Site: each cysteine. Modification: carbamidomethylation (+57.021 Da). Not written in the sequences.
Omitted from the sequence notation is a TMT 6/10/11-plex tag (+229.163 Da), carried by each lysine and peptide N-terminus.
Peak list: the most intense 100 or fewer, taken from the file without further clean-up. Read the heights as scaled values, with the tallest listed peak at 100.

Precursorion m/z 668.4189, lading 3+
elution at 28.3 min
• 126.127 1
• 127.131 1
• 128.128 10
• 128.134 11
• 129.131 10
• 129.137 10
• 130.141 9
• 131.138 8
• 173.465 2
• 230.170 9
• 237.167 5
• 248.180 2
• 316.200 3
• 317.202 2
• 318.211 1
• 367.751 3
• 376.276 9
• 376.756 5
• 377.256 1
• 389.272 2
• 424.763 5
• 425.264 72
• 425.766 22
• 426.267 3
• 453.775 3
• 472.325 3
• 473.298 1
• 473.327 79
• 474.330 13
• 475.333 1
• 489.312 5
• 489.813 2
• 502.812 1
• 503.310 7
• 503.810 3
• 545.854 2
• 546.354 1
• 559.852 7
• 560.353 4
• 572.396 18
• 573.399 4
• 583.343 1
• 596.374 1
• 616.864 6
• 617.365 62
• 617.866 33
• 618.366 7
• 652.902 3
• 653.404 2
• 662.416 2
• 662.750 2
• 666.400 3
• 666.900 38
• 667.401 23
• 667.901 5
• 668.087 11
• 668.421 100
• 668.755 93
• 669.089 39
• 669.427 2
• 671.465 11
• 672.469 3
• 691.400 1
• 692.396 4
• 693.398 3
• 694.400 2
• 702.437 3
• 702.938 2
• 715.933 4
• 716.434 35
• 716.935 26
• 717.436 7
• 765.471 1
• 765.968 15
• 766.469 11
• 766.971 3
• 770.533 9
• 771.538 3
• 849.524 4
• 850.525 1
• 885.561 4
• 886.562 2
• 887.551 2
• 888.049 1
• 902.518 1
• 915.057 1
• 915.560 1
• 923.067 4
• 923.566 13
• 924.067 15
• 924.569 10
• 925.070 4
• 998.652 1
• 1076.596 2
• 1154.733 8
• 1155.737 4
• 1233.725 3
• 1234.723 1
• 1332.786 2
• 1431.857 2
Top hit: FKN[+0.9840]GVLDVVVPK
Estimated confidence: 0.99
Runners-up: none in contention
PTMs: deamidation on N3; Molecular formula: C86[13C]12H162N17[15N]3O23; Share of listed intensity explained: 80%; Bonds covered: 10 of 11; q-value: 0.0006; Precursor neutral mass: 2002.235 Da; Order not fixed by the main ion series: F1-K2
Explained peaks:
mz,ion
126.127,tag reporter
127.131,tag reporter
128.128,tag reporter
128.134,tag reporter
129.131,tag reporter
129.137,tag reporter
130.141,tag reporter
131.138,tag reporter
230.170,intact tag
237.167,y2++
367.751,b2++
376.276,y1+
425.264,b3++
425.766,b3++ isotope
426.267,b3++ 2nd isotope
453.775,b4++
473.327,y2+
474.330,y2+ isotope
475.333,y2+ 2nd isotope
503.310,b5++
503.810,b5++ isotope
559.852,b6++
560.353,b6++ isotope
572.396,y3+
573.399,y3+ isotope
617.365,b7++
617.866,b7++ isotope
618.366,b7++ 2nd isotope
662.416,precursor-H2O+++
662.750,precursor-H2O+++ isotope
668.421,precursor+++
668.755,precursor+++ isotope
669.089,precursor+++ 2nd isotope
669.427,precursor+++ 3rd isotope
671.465,y4+
672.469,y4+ isotope
716.434,b9++
716.935,b9++ isotope
717.436,b9++ 2nd isotope
765.968,b10++
766.469,b10++ isotope
766.971,b10++ 2nd isotope
770.533,y5+
771.538,y5+ isotope
849.524,b3+
850.525,b3+ isotope
885.561,y6+
886.562,y6+ isotope
998.652,y7+
1154.733,y9+
1155.737,y9+ isotope
1233.725,b7+
1234.723,b7+ isotope
1332.786,b8+
1431.857,b9+

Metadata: The biological material was derived from Thermochaetoides thermophila. The sample: strain: CGMCC 3.17990; material: mycelium; medium: CCM medium; time: 3 days growth; temperature: 30, 50 and 55 °C mixed in one TMT set; fraction: 18. The enzyme used for digestion was trypsin. Instrument = Q Exactive Plus; fragmentation = HCD.